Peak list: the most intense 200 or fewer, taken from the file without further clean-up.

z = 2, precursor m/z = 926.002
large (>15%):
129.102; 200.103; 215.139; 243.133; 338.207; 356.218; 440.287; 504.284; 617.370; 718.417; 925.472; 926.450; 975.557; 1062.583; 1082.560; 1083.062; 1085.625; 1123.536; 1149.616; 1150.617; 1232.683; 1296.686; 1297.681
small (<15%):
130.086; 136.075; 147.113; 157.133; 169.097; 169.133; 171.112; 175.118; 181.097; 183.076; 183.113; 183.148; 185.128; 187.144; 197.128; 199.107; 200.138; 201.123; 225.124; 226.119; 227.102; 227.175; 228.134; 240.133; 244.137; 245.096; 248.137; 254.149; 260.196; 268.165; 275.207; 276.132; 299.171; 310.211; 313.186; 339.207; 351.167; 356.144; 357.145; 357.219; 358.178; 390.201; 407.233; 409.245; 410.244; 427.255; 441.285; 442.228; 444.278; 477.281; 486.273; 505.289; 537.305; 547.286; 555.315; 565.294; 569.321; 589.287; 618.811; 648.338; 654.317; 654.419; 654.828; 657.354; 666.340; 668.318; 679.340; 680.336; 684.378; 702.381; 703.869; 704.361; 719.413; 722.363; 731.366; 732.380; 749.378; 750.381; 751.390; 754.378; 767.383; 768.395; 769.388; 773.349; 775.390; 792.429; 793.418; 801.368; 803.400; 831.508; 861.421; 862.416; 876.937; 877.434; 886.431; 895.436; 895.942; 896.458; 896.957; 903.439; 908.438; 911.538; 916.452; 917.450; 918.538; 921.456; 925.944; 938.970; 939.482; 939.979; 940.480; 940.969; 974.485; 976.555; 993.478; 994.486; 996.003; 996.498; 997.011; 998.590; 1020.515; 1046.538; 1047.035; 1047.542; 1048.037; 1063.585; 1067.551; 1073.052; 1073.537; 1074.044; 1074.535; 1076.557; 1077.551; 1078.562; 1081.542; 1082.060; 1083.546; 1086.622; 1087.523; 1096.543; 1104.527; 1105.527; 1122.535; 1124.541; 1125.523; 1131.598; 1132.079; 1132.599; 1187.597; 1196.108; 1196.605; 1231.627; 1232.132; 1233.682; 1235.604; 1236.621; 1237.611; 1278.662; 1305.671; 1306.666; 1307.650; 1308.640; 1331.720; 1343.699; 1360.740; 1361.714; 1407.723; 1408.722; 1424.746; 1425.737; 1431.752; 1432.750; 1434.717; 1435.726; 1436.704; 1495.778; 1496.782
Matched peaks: 504.284 (y4) | 243.133 (b2) | 1149.616 (y11) | 1296.686 (y12) | 440.287 (y4-CH4SO) | 338.207 (b3-H2O) | 215.139 (a2) | 356.218 (b3) | 1062.583 (y10) | 200.103 (internal AQ) | 1232.683 (y12-CH4SO) | 1297.681 (y12 13C) | 1085.625 (y11-CH4SO) | 718.417 (y6) | 617.370 (y5) | 129.102 (y1-H2O) | 1150.617 (y11 13C) | 975.557 (y9) | 505.289 (y4 13C) | 313.186 (internal LAQ) | 1424.746 (y13) | 427.255 (b4) | 1495.778 (y14) | 409.245 (b4-H2O) | 1233.682 (y12-CH4SO 13C) | 1425.737 (y13 13C) | 185.128 (internal LA) | 1407.723 (y13-NH3) | 1360.740 (y13-CH4SO) | 998.590 (y10-CH4SO) | 1063.585 (y10 13C) | 918.538 (y8) | 1132.599 (y11-NH3) | 1496.782 (y14 13C) | 537.305 (b5-H2O) | 245.096 (internal PM[Oxidation]) | 147.113 (y1) | 831.508 (y7) | 684.378 (b6-H2O) | 225.124 (b2-H2O) | 1086.622 (y11-CH4SO 13C) | 1131.598 (y11-H2O) | 555.315 (b5) | 976.555 (y9 13C) | 702.381 (b6) | 358.178 (internal LPM[Oxidation]) | 703.869 (y13-H2O++) | 260.196 (y2) | 157.133 (internal LA-CO) | 276.132 (internal QF) | 227.175 (internal LL) | 407.233 (y3) | 390.201 (y3-NH3) | 654.419 (y6-CH4SO) | 357.219 (b3 13C) | 1408.722 (y13-NH3 13C) | 201.123 (internal SL) | 244.137 (b2 13C) | 1278.662 (y12-H2O) | 130.086 (y1-NH3) | 704.361 (y13-NH3++) | 248.137 (internal QF-CO) | 183.113 (internal SL-H2O) | 410.244 (b4-H2O 13C) | 486.273 (y4-H2O)
Peptide candidates:
  ELLAQFSSGSLTLPM[Oxidation]LK	high, 99%
Mods: oxidation on M15; Share of listed intensity explained: 52%; Bonds covered: 15 of 16; Source protein: Epiplakin (Eppk1, Q8R0W0); Neutral mass: 1849.989 Da; Stretches of unproven order: E1-L2

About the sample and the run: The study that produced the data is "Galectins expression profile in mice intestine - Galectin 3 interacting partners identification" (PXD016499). The sample is from Mus musculus. Conditions of this sample: strain: C57BL/6; material: jejunum enterocytes. Protein cleavage by trypsin. Fragmentation by HCD.